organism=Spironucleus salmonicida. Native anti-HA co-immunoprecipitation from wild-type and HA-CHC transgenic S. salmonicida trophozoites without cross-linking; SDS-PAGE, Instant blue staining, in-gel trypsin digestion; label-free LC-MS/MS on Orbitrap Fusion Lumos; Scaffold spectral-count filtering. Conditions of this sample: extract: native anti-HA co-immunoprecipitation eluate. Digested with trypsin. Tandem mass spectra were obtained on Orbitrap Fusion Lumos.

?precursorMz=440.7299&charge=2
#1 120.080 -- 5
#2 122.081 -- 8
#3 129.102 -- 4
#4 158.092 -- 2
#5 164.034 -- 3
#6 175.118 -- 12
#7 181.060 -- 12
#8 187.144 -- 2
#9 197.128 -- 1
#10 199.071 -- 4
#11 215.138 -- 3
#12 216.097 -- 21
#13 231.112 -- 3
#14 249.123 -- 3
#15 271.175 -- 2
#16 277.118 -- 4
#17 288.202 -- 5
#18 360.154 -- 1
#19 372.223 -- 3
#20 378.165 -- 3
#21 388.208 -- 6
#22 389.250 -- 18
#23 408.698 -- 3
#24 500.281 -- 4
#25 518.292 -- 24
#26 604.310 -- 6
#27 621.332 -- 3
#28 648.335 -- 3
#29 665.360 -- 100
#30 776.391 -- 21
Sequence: SQFETLR
Conf.: 0.99
Chemical formula: C38H61N11O13
Share of listed intensity explained: 85%
Backbone bonds with an ion: 5 of 6
Protein match: Dynein heavy chain (SS50377_14661, V6LX80)
Stretches of unproven order: S1-Q2
Fragment annotation: y5 at 665.360; y4 at 518.292; y6-NH3 at 776.391; b2 at 216.097; y3 at 389.250; y1 at 175.118; y6-H2O++ at 388.208; F immonium at 120.080; y2 at 288.202; b2-NH3 at 199.071; y4-H2O at 500.281; int(FE) at 277.118; y3-NH3 at 372.223; int(FE-CO) at 249.123; int(TL) at 215.138; y5-NH3 at 648.335; int(FET) at 378.165; y1-NH3 at 158.092; int(TL-CO) at 187.144; y2-NH3 at 271.175; int(FET-H2O) at 360.154; int(TL-H2O) at 197.128